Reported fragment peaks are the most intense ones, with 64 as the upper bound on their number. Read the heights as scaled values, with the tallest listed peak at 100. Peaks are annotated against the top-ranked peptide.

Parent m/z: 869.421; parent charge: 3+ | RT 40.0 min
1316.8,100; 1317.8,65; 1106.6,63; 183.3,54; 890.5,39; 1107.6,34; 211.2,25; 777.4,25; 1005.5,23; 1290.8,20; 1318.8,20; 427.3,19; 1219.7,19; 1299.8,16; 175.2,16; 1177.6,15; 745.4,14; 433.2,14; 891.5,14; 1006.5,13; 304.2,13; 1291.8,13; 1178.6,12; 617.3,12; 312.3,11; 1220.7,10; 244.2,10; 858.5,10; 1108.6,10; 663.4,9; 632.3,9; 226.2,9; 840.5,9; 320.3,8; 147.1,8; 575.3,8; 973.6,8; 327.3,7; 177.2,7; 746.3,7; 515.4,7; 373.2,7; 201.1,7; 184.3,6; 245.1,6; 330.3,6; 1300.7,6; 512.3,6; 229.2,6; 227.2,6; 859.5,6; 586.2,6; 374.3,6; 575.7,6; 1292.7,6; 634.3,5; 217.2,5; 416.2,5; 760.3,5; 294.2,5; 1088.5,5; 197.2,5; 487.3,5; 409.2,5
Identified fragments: {"y1": 175.2, "y2": 304.2, "y3": 433.2, "y3 2+": 217.2, "y5": 663.4, "y6": 777.4, "y7": 890.5, "y8": 1005.5, "y9": 1106.6, "y10": 1219.7, "y11": 1316.8, "b2": 244.2, "b5": 617.3, "b6": 745.4, "b7": 858.5, "b8": 973.6, "b8 2+": 487.3, "b10": 1177.6, "b11": 1290.8, "y3-NH3": 416.2, "y9-H2O": 1088.5, "b2-H2O": 226.2, "b7-H2O": 840.5, "b6 M+1": 746.3, "b7 M+1": 859.5, "y7 M+1": 891.5, "y8 M+1": 1006.5, "y9 M+1": 1107.6, "b10 M+1": 1178.6, "y10 M+1": 1220.7, "b11 M+1": 1291.8, "y11 M+1": 1317.8}
Peptide call: KDEEDKIDGFIPITDINTEEER
Posterior probability: 0.99
Close rivals: none found
Theoretical neutral mass: 2605.2395 Da | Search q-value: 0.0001 | Taxon: Apis mellifera | Observed mass: 2605.241 Da | Order not shown by the fragments: K1-D2, E3-D5, G9-F10, T18-E19

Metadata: Sample from Apis mellifera. Experimental condition: material: hemocytes; extract: cell-surface tryptic shaving peptides. The protein sample was treated with trypsin for digestion. The instrument was Orbitrap Exploris 240, and the fragmentation method was HCD. Fragment tolerance: 0.5 m/z.